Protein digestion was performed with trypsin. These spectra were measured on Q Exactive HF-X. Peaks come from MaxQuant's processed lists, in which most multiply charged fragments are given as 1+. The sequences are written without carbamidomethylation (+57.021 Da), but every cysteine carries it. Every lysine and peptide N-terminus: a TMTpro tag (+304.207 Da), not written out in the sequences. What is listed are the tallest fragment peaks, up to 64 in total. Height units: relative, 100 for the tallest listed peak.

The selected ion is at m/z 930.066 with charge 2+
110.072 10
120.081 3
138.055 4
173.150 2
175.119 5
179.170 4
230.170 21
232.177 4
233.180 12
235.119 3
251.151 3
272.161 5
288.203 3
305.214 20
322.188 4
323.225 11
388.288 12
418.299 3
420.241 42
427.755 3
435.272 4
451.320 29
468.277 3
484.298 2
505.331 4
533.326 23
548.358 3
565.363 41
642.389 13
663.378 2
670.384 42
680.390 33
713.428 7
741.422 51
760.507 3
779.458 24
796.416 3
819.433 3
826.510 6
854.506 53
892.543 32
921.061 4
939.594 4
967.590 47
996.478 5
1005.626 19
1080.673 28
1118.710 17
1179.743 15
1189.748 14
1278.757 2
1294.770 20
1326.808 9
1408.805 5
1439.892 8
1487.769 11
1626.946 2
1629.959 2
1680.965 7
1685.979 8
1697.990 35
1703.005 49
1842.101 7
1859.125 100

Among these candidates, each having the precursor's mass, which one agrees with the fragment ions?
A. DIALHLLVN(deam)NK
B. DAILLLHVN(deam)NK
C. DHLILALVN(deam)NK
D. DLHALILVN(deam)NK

Select D (DLHALILVN(deam)NK).

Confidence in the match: 99%
Assignments:
110.072	imm(H)
251.151	LH internal
305.214	whole tag
322.188	LHA internal
420.241	b1
427.755	b5^2
435.272	LHAL internal
451.320	y1
484.298	b6^2
505.331	a2
533.326	b2
565.363	y2
642.389	a3
670.384	b3
680.390	y3
713.428	a4
741.422	b4
779.458	y4
826.510	a5
854.506	b5
892.543	y5
921.061	p-18^2
939.594	a6
967.590	b6
1005.626	y6
1080.673	b7
1118.710	y7
1179.743	b8
1189.748	y8
1294.770	b9
1326.808	y9
1408.805	b10
1439.892	y10
1859.125	p